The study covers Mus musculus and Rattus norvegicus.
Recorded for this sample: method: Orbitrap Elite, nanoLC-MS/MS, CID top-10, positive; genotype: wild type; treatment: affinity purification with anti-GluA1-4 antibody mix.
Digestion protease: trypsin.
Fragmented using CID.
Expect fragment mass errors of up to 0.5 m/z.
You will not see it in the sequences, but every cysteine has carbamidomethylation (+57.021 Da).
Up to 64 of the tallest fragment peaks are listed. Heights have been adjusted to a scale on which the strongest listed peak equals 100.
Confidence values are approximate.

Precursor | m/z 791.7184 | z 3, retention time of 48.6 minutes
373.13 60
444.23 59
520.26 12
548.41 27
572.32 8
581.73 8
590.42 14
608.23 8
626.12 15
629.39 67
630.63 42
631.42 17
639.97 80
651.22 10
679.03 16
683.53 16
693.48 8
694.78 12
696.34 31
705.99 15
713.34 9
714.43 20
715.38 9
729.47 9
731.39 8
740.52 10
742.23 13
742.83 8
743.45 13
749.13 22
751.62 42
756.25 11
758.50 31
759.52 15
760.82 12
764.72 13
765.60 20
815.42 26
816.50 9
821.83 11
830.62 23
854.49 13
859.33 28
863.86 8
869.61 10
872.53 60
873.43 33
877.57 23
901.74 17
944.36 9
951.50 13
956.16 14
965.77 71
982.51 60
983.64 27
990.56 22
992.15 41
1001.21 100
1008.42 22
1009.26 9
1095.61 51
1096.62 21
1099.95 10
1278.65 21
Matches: not identified
Observed mass: 2372.133 Da